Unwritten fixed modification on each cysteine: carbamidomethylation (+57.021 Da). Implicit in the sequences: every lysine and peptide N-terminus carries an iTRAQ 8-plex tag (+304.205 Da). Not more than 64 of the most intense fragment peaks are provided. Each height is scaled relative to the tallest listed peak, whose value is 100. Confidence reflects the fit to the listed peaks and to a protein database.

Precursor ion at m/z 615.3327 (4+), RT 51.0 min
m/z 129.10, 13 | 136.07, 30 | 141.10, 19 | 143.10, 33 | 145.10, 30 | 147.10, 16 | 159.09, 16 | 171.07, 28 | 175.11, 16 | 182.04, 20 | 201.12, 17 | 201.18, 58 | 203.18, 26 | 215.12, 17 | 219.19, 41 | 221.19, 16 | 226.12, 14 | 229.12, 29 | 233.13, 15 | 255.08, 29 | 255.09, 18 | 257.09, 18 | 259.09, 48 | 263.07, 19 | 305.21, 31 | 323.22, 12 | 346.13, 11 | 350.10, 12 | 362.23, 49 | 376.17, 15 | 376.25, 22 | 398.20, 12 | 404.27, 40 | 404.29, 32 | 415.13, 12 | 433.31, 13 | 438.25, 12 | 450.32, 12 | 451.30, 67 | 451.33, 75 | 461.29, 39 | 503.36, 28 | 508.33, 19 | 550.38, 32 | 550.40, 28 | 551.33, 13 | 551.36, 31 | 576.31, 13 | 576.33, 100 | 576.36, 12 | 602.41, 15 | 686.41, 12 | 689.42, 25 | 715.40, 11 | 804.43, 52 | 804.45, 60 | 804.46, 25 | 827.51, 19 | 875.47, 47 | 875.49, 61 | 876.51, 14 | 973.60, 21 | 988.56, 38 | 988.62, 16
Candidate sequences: {"GVDLDALLDM[Oxidation]STDELVK": "99%"}
Mods: oxidation on M10 | Elemental formula: C92[13C]14H180N24[15N]2O37S | Calculated monoisotopic mass: 2457.3134 Da | Bond coverage: 8 of 16 | Measured neutral mass: 2457.302 Da | Stretches of unproven order: V2-D3, L8-L15
Peaks accounted for:
451.33 → y(1)+
550.38 → y(2)+
362.23 → b(1)+
576.33 → b(3)+
689.42 → b(4)+
804.45 → b(5)+
875.49 → b(6)+
988.56 → b(7)+
433.31 → a(2)+

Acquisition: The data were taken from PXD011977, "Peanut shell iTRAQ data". Taxon: Arachis hypogaea. Conditions of this sample: run type: fraction series; material: shell; extract: high-pH reversed-phase peptide fraction; itraq channels: mixed treatment conditions. Digestion protease: trypsin. Mass spectrometer: TripleTOF 5600.